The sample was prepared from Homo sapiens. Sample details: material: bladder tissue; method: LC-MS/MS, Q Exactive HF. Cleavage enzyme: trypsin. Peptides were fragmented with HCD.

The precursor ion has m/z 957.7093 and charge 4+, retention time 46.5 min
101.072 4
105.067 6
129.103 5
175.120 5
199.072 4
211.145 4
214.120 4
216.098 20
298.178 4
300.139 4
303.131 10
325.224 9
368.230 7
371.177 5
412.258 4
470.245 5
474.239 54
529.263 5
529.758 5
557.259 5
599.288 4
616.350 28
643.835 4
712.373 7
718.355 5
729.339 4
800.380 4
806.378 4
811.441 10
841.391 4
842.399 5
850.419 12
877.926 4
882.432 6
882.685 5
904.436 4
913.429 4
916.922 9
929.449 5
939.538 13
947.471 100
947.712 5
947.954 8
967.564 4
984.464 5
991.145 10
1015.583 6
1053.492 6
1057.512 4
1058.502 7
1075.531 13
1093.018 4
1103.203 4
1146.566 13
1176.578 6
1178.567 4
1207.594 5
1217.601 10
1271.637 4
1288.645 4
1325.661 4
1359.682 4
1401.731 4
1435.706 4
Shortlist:
#1 SQSPLRGMPETTQ(+0.98)PDKQC(+57.02)GQVAAAAAAQPPASHGPER | 0.80
#2 something else | 0.20
Peak identities: [(175.120, "y(1) +R"), (850.419, "y(8)"), (947.471, "y(9) +P"), (474.239, "y(9)++"), (1075.531, "y(10) +Q"), (1146.566, "y(11) +A"), (1217.601, "y(12) +A"), (1288.645, "y(13) +A"), (1359.682, "y(14) +A"), (1207.594, "y(24)++"), (991.145, "y(29)+++"), (216.098, "b(2) +SQ"), (303.131, "b(3) +S"), (877.926, "b(16)++"), (1057.512, "y(10)-H2O"), (1058.502, "y(10)-NH3"), (529.263, "y(10)-H2O++"), (529.758, "y(10)-NH3++"), (199.072, "b(2)-NH3"), (211.145, "internal PL"), (214.120, "internal AAA"), (298.178, "internal SPL"), (101.072, "imm Q")]